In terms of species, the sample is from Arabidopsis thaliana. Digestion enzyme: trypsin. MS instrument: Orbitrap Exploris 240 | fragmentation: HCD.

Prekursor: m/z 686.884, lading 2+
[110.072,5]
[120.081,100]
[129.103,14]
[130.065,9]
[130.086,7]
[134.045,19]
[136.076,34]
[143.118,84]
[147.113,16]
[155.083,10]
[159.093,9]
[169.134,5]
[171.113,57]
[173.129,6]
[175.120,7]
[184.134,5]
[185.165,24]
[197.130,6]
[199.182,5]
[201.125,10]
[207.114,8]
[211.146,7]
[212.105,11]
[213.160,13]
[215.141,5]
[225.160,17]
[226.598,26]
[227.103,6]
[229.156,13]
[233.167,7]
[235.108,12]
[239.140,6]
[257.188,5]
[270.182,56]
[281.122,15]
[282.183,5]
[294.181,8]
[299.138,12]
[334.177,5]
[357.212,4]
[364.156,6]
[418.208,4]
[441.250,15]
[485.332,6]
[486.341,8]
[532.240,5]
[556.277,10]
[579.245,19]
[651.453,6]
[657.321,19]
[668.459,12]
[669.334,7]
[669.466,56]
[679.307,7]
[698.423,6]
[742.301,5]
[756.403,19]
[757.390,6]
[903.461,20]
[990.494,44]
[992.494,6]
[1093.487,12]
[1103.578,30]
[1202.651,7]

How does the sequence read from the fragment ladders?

Precursor (2+) at m/z 686.884: neutral mass 1371.753 Da.

y series, read from the C-terminus, starting from water plus a proton (19.018):
y1 147.113: +128.095 = K
y2 294.181: +147.068 = F
y3 441.250: +147.069 = F
y4 556.277: +115.027 = D
y5 657.321: +101.044 = T
y6 756.403: +99.082 = V
y7 903.461: +147.058 = F
y8 990.494: +87.033 = S
y9 1103.578: +113.084 = L/I
y10 1202.651: +99.073 = V
From the last y ion to the whole peptide (MH+): 170.11 = a gap (could be A + V, or G + L/I, in either order)

b series | from N-terminus | start H+ (1.007):
b2 171.113: +170.106 = a gap (could be A + V, or G + L/I, in either order)
b3 270.182: +99.069 = V

What the steps support is <170.106>VLSFVTDFFK; they leave the rest open. L = Leu or Ile.

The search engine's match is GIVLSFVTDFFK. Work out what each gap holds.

- GI: calculated 170.106, observed 170.106
Its calculated mass is 1371.744 Da, and the precursor gives 1371.753.

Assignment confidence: 99%
Fragment annotation:
120.081  imm(F)
129.103  y1-H2O
130.086  y1-NH3
143.118  a2
147.113  y1
171.113  b2
173.129  int. LS-CO
185.165  int. IV-CO
201.125  int. LS
207.114  int. SF-CO
213.160  int. IV
235.108  int. SF
270.182  b3
294.181  y2
334.177  int. SFV
441.250  y3
556.277  y4
657.321  y5
698.423  b7-H2O
756.403  y6
903.461  y7
990.494  y8
1103.578  y9
1202.651  y10